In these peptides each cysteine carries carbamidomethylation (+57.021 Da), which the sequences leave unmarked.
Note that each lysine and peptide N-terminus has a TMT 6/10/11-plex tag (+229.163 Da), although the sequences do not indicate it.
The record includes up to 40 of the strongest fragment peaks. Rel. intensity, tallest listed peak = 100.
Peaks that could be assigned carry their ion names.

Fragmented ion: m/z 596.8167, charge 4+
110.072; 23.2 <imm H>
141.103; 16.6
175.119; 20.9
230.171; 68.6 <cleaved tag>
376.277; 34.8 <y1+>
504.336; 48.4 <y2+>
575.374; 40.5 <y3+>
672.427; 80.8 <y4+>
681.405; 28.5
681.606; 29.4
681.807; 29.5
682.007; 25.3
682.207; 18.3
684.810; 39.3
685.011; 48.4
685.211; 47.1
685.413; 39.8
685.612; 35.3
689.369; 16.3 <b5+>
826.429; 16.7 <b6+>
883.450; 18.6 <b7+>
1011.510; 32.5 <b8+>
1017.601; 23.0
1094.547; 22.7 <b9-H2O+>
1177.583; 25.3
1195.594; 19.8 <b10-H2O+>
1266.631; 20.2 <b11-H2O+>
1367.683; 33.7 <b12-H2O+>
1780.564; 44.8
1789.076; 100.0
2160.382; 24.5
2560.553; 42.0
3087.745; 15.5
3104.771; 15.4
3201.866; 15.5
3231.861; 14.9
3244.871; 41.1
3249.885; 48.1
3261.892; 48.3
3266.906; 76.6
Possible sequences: {"SSTPSHGQTTATEPTPAQK": "high"}
Elemental formula: C95[13C]8H168N26[15N]2O36
Calculated mass: 2383.2385 Da
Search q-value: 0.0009
Organism: Homo sapiens
Neutral mass: 2383.238 Da

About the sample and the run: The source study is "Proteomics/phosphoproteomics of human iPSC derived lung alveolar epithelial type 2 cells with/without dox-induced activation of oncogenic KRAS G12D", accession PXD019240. The sample was prepared from Homo sapiens. Recorded for this sample: strain: iPSC line with NKX2-1 GFP and SFTPC tdTomato reporters; material: iPSC-derived alveolar epithelial type 2 cells; genotype: doxycycline-inducible KRAS G12D in AAVS1; extract: whole proteome; tmt mix: doxycycline vs vehicle. Proteins were proteolysed with trypsin. The peptides were measured on Q Exactive HF-X. Peaks come from MaxQuant's processed lists, in which most multiply charged fragments are given as 1+.